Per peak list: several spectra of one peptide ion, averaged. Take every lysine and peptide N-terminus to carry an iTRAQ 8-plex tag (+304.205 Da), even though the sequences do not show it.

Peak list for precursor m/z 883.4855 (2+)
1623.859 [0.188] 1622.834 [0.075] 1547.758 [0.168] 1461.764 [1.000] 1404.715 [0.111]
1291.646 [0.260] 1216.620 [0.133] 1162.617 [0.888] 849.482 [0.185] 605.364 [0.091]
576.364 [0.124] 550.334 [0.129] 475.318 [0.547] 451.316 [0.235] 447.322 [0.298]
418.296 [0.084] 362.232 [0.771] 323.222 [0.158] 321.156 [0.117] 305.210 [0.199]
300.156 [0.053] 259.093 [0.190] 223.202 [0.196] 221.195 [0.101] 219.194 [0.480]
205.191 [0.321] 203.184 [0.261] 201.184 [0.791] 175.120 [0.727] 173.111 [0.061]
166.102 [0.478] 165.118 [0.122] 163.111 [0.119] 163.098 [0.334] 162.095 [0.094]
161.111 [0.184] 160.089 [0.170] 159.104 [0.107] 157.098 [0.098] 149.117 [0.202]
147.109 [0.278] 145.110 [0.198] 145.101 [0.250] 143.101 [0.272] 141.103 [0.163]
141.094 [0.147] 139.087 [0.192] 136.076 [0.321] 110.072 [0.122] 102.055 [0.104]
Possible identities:
  GLEPSELGELVYR: 99%
Modified residues: only the fixed ones; Matched intensity: 39%; Source protein: Transcriptional activator protein NhaR (nhaR, P0A9G2); Protein positions: 59-71; Taxon: Escherichia coli; Order taken from the database: P4-E6, L7-E9, L10-Y12
Peak identities: y10+ at 1162.617 | b1+ at 362.232 | y1+ at 175.120 | b2+ at 475.318 | Imm-Y at 136.076 | a2+ at 447.322 | y11+ at 1291.646 | cleaved tag at 305.210 | y7+ at 849.482 | b9+ at 1216.620 | y4+ at 550.334 | a3+ at 576.364 | y2-NH3+ at 321.156 | y12+ at 1404.715 | Imm-E at 102.055 | internal ELG at 300.156

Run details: The sample analysed here came from Escherichia coli. Ion dissociation was performed by HCD.